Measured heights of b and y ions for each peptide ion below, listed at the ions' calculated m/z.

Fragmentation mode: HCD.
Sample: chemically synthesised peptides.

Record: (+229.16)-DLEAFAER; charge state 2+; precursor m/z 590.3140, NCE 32
	175.119 Th, 100 = y1
	304.162 Th, 3 = y2
	345.197 Th, 39 = b1
	375.199 Th, 6 = y3
	458.281 Th, 14 = b2
	522.267 Th, 5 = y4
	587.324 Th, 53 = b3
	593.304 Th, 42 = y5
	658.361 Th, 74 = b4
	722.347 Th, 17 = y6
	805.429 Th, 66 = b5
	835.431 Th, 57 = y7
	876.466 Th, 56 = b6
	1005.509 Th, 54 = b7

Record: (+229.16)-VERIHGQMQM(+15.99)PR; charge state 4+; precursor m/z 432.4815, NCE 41
	136.589 Th, 4 = y2++
	175.119 Th, 66 = y1
	272.172 Th, 83 = y2
	288.847 Th, 23 = b5+++
	307.695 Th, 100 = b3++
	307.854 Th, 4 = b6+++
	329.239 Th, 15 = b1
	350.540 Th, 7 = b7+++
	364.237 Th, 13 = b4++
	419.207 Th, 19 = y3
	432.766 Th, 56 = b5++
	458.281 Th, 23 = b2
	461.277 Th, 67 = b6++
	525.306 Th, 72 = b7++
	547.266 Th, 9 = y4
	590.827 Th, 8 = b8++
	727.466 Th, 6 = b4

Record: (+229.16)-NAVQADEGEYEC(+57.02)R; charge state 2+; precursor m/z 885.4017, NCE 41
	175.119 Th, 40 = y1
	335.150 Th, 69 = y2
	344.213 Th, 96 = b1
	415.250 Th, 100 = b2
	464.192 Th, 7 = y3
	514.319 Th, 61 = b3
	627.255 Th, 33 = y4
	642.377 Th, 40 = b4
	713.414 Th, 14 = b5
	756.298 Th, 3 = y5
	813.320 Th, 36 = y6
	828.441 Th, 32 = b6
	942.362 Th, 57 = y7
	957.484 Th, 7 = b7
	1014.505 Th, 9 = b8
	1057.389 Th, 8 = y8
	1128.426 Th, 9 = y9
	1143.548 Th, 11 = b9
	1256.485 Th, 7 = y10
	1355.553 Th, 6 = y11
	1426.590 Th, 6 = y12
	1435.654 Th, 1 = b11

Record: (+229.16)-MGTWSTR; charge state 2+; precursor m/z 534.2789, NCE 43
	175.119 Th, 100 = y1
	276.167 Th, 14 = y2
	361.211 Th, 23 = b1
	363.199 Th, 11 = y3
	418.232 Th, 27 = b2
	519.280 Th, 79 = b3
	549.278 Th, 10 = y4
	650.326 Th, 6 = y5
	705.359 Th, 29 = b4
	707.347 Th, 24 = y6
	792.391 Th, 19 = b5

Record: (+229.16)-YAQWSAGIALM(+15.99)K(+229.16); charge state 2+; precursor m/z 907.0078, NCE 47
	376.276 Th, 33 = y1
	393.234 Th, 100 = b1
	464.271 Th, 77 = b2
	592.329 Th, 73 = b3
	778.409 Th, 15 = b4
	865.441 Th, 16 = b5
	936.478 Th, 9 = b6
	993.499 Th, 18 = b7
	1106.583 Th, 5 = b8
	1177.620 Th, 3 = b9

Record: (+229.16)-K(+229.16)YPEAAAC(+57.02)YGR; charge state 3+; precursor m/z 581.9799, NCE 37
	175.119 Th, 46 = y1
	232.140 Th, 7 = y2
	278.121 Th, 1 = y4++
	294.218 Th, 67 = b1++
	375.749 Th, 67 = b2++
	395.204 Th, 10 = y3
	424.276 Th, 5 = b3++
	488.797 Th, 81 = b4++
	497.724 Th, 8 = y9++
	524.316 Th, 56 = b5++
	555.234 Th, 15 = y4
	559.834 Th, 85 = b6++
	579.256 Th, 1 = y10++
	587.428 Th, 21 = b1
	595.353 Th, 90 = b7++
	626.271 Th, 24 = y5
	675.368 Th, 54 = b8++
	697.309 Th, 29 = y6
	750.491 Th, 10 = b2
	756.900 Th, 7 = b9++
	768.346 Th, 65 = y7
	785.410 Th, 21 = b10++
	897.388 Th, 23 = y8
	976.587 Th, 3 = b4
	994.441 Th, 100 = y9
	1047.624 Th, 3 = b5
	1118.661 Th, 3 = b6
	1157.504 Th, 34 = y10
	1189.698 Th, 5 = b7
	1349.729 Th, 1 = b8

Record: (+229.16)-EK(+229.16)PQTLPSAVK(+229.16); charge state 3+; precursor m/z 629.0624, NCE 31
	358.739 Th, 7 = b2++
	359.213 Th, 2 = b1
	365.737 Th, 15 = y5++
	376.276 Th, 8 = y1
	422.279 Th, 2 = y6++
	471.295 Th, 8 = b4++
	475.344 Th, 5 = y2
	521.818 Th, 39 = b5++
	546.381 Th, 6 = y3
	578.361 Th, 100 = b6++
	585.358 Th, 1 = y9++
	626.887 Th, 4 = b7++
	633.413 Th, 9 = y4
	670.403 Th, 5 = b8++
	705.922 Th, 5 = b9++
	716.471 Th, 3 = b2
	730.466 Th, 58 = y5
	755.456 Th, 4 = b10++
	763.987 Th, 4 = y10++
	843.550 Th, 3 = y6
	944.598 Th, 2 = y7
	1042.630 Th, 2 = b5
	1155.714 Th, 5 = b6
	1169.709 Th, 2 = y9

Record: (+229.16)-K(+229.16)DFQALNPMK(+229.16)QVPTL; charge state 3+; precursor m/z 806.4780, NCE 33
	233.150 Th, 10 = y2
	294.218 Th, 1 = b1++
	330.202 Th, 48 = y3
	351.731 Th, 35 = b2++
	425.265 Th, 6 = b3++
	429.271 Th, 4 = y4
	489.295 Th, 38 = b4++
	524.813 Th, 73 = b5++
	571.844 Th, 7 = y8++
	581.355 Th, 58 = b6++
	587.428 Th, 3 = b1
	638.377 Th, 100 = b7++
	686.903 Th, 3 = b8++
	702.455 Th, 6 = b2
	752.423 Th, 3 = b9++
	849.523 Th, 2 = b3
	914.587 Th, 6 = y6
	931.052 Th, 11 = b10++
	977.582 Th, 4 = b4
	995.082 Th, 22 = b11++
	1044.616 Th, 24 = b12++
	1045.628 Th, 9 = y7
	1048.619 Th, 6 = b5
	1142.681 Th, 19 = y8
	1143.666 Th, 10 = b14++
	1161.703 Th, 6 = b6
	1256.723 Th, 6 = y9
	1275.746 Th, 11 = b7
	1369.807 Th, 1 = y10

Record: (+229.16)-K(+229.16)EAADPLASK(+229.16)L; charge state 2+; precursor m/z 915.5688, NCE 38
	487.290 Th, 10 = b5++
	489.360 Th, 10 = y2
	535.816 Th, 1 = b6++
	576.392 Th, 19 = y3
	587.428 Th, 16 = b1
	592.358 Th, 2 = b7++
	627.877 Th, 1 = b8++
	647.429 Th, 12 = y4
	716.471 Th, 15 = b2
	760.513 Th, 2 = y5
	787.508 Th, 10 = b3
	850.021 Th, 13 = b10++
	857.566 Th, 88 = y6
	858.545 Th, 33 = b4
	972.593 Th, 12 = y7
	973.572 Th, 100 = b5
	1043.630 Th, 3 = y8
	1070.625 Th, 1 = b6
	1114.667 Th, 5 = y9
	1183.709 Th, 5 = b7
	1243.710 Th, 5 = y10
	1254.746 Th, 5 = b8
	1341.778 Th, 2 = b9

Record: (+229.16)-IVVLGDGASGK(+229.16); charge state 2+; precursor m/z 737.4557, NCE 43
	343.254 Th, 100 = b1
	376.276 Th, 18 = y1
	433.297 Th, 18 = y2
	442.323 Th, 96 = b2
	520.329 Th, 22 = y3
	541.391 Th, 57 = b3
	591.366 Th, 5 = y4
	648.388 Th, 74 = y5
	654.475 Th, 13 = b4
	711.497 Th, 7 = b5
	763.415 Th, 13 = y6
	820.436 Th, 28 = y7
	826.524 Th, 14 = b6
	883.545 Th, 3 = b7
	933.520 Th, 19 = y8
	954.582 Th, 2 = b8
	1032.589 Th, 9 = y9
	1131.657 Th, 7 = y10

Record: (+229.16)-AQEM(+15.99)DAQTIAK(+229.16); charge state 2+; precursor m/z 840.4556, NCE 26
	301.207 Th, 29 = b1
	376.276 Th, 58 = y1
	429.266 Th, 19 = b2
	447.313 Th, 59 = y2
	558.308 Th, 28 = b3
	560.397 Th, 23 = y3
	661.445 Th, 28 = y4
	705.344 Th, 9 = b4
	789.503 Th, 16 = y5
	820.371 Th, 66 = b5
	860.540 Th, 100 = y6
	891.408 Th, 12 = b6
	975.567 Th, 13 = y7
	1019.467 Th, 13 = b7
	1120.514 Th, 11 = b8
	1122.603 Th, 10 = y8
	1233.598 Th, 22 = b9
	1251.645 Th, 7 = y9
	1304.635 Th, 21 = b10
	1379.704 Th, 7 = y10